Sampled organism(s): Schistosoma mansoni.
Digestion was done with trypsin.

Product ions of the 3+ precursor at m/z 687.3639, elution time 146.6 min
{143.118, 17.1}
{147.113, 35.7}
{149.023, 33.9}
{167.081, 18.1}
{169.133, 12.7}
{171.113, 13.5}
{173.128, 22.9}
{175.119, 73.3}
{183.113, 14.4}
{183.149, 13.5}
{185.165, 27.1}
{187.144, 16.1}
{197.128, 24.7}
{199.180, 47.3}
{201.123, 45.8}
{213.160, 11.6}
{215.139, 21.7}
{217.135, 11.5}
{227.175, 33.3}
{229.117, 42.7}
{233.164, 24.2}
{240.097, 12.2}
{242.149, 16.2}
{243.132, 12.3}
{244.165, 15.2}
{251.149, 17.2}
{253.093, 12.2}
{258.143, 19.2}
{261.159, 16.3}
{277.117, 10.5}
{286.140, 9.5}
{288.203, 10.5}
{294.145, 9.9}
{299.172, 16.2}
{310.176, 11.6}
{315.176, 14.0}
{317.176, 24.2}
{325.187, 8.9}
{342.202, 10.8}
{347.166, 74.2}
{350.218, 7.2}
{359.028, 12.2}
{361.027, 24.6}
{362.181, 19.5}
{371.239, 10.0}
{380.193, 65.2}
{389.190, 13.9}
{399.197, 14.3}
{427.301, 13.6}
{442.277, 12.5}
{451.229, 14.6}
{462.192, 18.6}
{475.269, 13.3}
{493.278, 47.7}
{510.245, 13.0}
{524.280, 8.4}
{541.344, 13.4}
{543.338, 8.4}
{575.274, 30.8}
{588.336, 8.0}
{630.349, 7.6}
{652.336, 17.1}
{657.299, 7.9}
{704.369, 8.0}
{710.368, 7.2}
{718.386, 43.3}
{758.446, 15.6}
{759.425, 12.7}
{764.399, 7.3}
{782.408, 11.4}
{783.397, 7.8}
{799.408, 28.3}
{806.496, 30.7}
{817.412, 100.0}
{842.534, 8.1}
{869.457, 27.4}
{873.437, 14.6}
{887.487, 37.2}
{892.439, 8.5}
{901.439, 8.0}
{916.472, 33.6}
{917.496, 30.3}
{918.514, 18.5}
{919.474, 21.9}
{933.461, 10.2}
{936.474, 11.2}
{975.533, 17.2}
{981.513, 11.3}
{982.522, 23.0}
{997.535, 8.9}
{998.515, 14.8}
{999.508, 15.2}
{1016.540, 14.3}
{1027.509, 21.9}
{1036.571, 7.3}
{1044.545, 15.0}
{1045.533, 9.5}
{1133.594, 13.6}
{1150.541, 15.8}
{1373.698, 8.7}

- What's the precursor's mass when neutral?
  The m/z less the proton mass (1.00728), all multiplied by 3, is 2059.070 Da.

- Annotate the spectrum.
  m/z 817.412: y7
m/z 347.166: y3
m/z 175.119: y1
m/z 380.193: b3
m/z 493.278: b4
m/z 718.386: b7
m/z 916.472: y8
m/z 575.274: y5
m/z 799.408: y7-H2O
m/z 1027.509: y9-NH3
m/z 215.139: a2
m/z 362.181: b3-H2O
m/z 462.192: y4
m/z 242.149: internal AVA
m/z 299.172: internal VAQ
m/z 999.508: b10-NH3
m/z 1044.545: y9
m/z 1016.540: b10
m/z 315.176: b6-H2O++
m/z 475.269: b4-H2O
m/z 243.132: b2
m/z 342.202: internal VEL
m/z 286.140: internal LDG
m/z 325.187: internal PGAV
m/z 524.280: internal PGAVAQ

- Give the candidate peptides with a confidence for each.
  ELHLPGAVAQQVELLDGDR (confidence 99%)

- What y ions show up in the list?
  y1, y3, y4, y5, y7, y8 and y9.

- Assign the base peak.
  m/z 817.412: y7, the last 7 residues (ELLDGDR), charge 1+.

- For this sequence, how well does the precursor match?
  Using the theoretical m/z of 687.3639, one obtains an error of 0.0 ppm.